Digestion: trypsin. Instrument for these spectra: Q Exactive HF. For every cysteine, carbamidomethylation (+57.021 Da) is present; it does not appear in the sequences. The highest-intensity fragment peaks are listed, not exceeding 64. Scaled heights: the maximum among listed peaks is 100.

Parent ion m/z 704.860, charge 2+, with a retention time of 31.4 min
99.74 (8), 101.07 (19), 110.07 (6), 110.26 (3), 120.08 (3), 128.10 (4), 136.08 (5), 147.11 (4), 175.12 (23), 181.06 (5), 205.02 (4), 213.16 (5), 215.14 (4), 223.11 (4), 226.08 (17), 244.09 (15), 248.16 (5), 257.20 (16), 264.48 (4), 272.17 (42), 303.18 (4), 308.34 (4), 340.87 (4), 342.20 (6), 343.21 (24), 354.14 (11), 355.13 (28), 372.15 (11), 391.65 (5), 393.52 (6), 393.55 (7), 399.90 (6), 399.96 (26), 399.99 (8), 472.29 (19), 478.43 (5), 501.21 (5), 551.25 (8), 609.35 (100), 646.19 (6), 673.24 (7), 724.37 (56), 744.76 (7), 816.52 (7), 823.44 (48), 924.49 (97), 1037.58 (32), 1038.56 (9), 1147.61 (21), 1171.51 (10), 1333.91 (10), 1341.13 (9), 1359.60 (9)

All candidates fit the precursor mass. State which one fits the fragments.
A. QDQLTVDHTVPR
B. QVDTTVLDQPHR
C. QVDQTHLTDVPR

A, QDQLTVDHTVPR. Count of matched b and y ions: 10 for A, 1 for B and 2 for C.

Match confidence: confident, 99%
Matched peaks: 175.12 = y1, 272.17 = y2, 472.29 = y4, 609.35 = y5, 724.37 = y6, 823.44 = y7, 924.49 = y8, 1037.58 = y9, 244.09 = b2, 372.15 = b3, 1147.61 = y10-H2O, 226.08 = b2-H2O, 354.14 = b3-H2O, 355.13 = b3-NH3, 101.07 = a1, 215.14 = LT internal, 110.07 = immonium H